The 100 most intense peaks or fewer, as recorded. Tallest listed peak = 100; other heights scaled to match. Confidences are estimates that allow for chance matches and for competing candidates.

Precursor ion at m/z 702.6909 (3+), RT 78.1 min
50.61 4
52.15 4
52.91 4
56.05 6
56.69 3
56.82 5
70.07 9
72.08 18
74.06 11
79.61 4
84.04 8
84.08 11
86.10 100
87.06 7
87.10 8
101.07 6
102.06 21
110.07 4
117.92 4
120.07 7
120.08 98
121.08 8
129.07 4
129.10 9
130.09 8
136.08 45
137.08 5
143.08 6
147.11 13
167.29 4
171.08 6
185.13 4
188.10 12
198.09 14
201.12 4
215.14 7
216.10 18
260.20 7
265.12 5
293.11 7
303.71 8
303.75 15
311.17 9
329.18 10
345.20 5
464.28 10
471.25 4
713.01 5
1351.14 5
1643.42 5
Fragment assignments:
86.10 → imm(L/I)
120.08 → imm(F)
136.08 → imm(Y)
102.06 → imm(E)
216.10 → b2
198.09 → b2-H2O
147.11 → y1
188.10 → a2
74.06 → y1 2+
84.08 → imm(K-NH3)
464.28 → y4
329.18 → b3
129.10 → y1-H2O
311.17 → b3-H2O
130.09 → y1-NH3
84.04 → imm(E-H2O)
121.08 → imm(F) 13C
87.10 → imm(L/I) 13C
260.20 → y2
87.06 → a1
293.11 → internal YE
215.14 → internal TL
101.07 → imm(Q)
143.08 → internal AA
265.12 → internal TY
137.08 → imm(Y) 13C
185.13 → internal IA
Potential peptides: {"NTLIAATYEFFNQEGFIK": 0.90}
PTMs: none
Formula: C99H144N22O29
Error: +1.9 ppm
Explained intensity: 77%
Backbone bonds with an ion: 5 of 17
Source protein: Asparagine--tRNA ligase (asnS, A0A3F3H614)
Organism: Fructobacillus tropaeoli
Measured neutral mass: 2105.051 Da

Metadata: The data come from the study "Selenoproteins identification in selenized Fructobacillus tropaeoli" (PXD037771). organism=Fructobacillus tropaeoli. Enzymatic digestion was performed using trypsin. These are HCD spectra acquired on Q Exactive HF.